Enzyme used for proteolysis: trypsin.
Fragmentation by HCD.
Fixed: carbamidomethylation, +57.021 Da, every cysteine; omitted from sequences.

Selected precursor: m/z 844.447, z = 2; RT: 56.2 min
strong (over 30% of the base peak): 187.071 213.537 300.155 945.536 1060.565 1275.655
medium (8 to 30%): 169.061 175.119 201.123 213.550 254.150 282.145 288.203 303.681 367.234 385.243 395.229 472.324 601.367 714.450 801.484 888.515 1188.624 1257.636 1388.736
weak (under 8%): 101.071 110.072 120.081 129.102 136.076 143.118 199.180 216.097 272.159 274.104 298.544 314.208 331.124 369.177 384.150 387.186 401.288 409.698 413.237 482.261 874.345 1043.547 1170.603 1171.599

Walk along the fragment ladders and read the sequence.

The precursor appears at m/z 844.447 with charge 2+; its neutral mass is 1686.879 Da.

Beginning at water plus a proton (19.018), read the y ions from the C-terminus:
y1 175.119: +156.101 = R
y2 288.203: +113.084 = L/I
y3 401.288: +113.085 = L/I
y4 472.324: +71.036 = A
y5 601.367: +129.043 = E
y6 714.450: +113.083 = L/I
y7 801.484: +87.034 = S
y8 888.515: +87.031 = S
y9 945.536: +57.021 = G
y10 1060.565: +115.029 = D
y11 1188.624: +128.059 = Q
y12 1275.655: +87.031 = S
y13 1388.736: +113.081 = L/I
The gap from the last y ion to the whole peptide (MH+) is 299.15, which corresponds to a gap (could be L/I + W, in either order)

Start at 1.007 (a proton) and follow the b series from the N-terminus:
b 187.071: +186.064 = a gap (could be W, or A + D, or E + G, in either order)
b 300.155: +113.084 = L/I
b 413.237: +113.082 = L/I

These singly charged ions give only part of the sequence: [186.064 Da]LLSQDGSSLEALLR. L = Leu or Ile.

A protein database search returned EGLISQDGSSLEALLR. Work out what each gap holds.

Gap 186.064 -> EG (186.064)
The peptide's calculated mass is 1686.879 Da.

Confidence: 0.99
Peaks accounted for: 1275.655 y12, 300.155 b3, 945.536 y9, 187.071 b2, 1060.565 y10, 1188.624 y11, 175.119 y1, 801.484 y7, 472.324 y4, 282.145 b3-H2O, 201.123 internal IS, 385.243 a4, 888.515 y8, 1257.636 y12-H2O, 288.203 y2, 601.367 y5, 169.061 b2-H2O, 714.450 y6, 395.229 b4-H2O, 1388.736 y13, 1171.599 y11-NH3, 272.159 a3, 216.097 internal SQ, 401.288 y3, 482.261 b5-H2O, 1170.603 y11-H2O, 331.124 internal SQD, 101.071 immonium Q, 413.237 b4, 1043.547 y10-NH3, 314.208 internal LIS